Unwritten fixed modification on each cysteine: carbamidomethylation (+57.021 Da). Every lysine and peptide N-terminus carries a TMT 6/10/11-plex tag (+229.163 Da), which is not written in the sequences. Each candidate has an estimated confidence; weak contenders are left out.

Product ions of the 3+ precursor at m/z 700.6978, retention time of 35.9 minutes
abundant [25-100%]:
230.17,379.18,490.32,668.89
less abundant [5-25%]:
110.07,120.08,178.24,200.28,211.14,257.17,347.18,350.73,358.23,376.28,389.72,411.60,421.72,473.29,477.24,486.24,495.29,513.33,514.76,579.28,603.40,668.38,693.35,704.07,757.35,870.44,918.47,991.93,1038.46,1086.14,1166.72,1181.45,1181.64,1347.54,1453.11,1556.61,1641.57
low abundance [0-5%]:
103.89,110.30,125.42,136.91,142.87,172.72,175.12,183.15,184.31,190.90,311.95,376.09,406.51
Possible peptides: {"QHM[Oxidation]DITGEENPLNK": "99%"}
Molecular formula: C83[13C]8H148N22[15N]2O30S | Monoisotopic mass: 2099.0723 Da | Residues whose order the peaks leave open: M3-D4, E9-N10
Peak annotations:
376.28 → y1
490.32 → y2
603.40 → y3
350.73 → y4(2+)
358.23 → b1
495.29 → b2
757.35 → b4
379.18 → b4(2+)
870.44 → b5
486.24 → b6(2+)
514.76 → b7(2+)
579.28 → b8(2+)
473.29 → y2-17
693.35 → b4-64
477.24 → b6-18(2+)
110.07 → immonium H
230.17 → tag ion

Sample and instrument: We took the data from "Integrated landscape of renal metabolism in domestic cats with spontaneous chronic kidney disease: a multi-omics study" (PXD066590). The sample derives from Felis catus. Experimental condition: material: kidney medulla. Enzymatic digestion was performed using trypsin. The peptides were measured on Orbitrap Fusion Lumos.